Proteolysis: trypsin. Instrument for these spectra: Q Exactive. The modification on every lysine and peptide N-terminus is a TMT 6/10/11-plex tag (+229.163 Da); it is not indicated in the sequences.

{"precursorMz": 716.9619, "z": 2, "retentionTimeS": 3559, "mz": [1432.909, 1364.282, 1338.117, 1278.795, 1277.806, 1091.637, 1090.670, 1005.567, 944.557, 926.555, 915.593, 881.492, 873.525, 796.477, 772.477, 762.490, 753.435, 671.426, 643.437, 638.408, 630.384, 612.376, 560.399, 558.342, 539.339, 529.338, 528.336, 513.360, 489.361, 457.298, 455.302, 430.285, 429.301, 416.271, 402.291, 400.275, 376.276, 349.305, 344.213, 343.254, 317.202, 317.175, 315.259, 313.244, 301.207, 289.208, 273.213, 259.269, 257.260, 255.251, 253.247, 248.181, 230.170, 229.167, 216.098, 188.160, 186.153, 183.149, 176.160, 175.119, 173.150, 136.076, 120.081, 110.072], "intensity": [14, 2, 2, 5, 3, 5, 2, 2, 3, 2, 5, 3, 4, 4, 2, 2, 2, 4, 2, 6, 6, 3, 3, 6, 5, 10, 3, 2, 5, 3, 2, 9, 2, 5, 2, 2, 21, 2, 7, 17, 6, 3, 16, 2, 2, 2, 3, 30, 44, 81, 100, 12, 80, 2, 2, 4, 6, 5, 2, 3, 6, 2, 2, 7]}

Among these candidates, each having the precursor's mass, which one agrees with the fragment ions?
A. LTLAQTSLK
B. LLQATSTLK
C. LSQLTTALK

Option: C; peptide: LSQLTTALK. Number of matched b and y ions: 5 for A, 5 for B and 12 for C.

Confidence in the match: 0.99
Peaks accounted for:
mz,ion
230.170,whole tag
376.276,y1
343.254,b1
315.259,a1
1432.909,p
430.285,b2
558.342,b3
489.361,y2
873.525,b6
671.426,b4
560.399,y3
944.557,b7
772.477,b5
1090.670,y8
762.490,y5
643.437,y4-H2O
926.555,b7-H2O
402.291,a2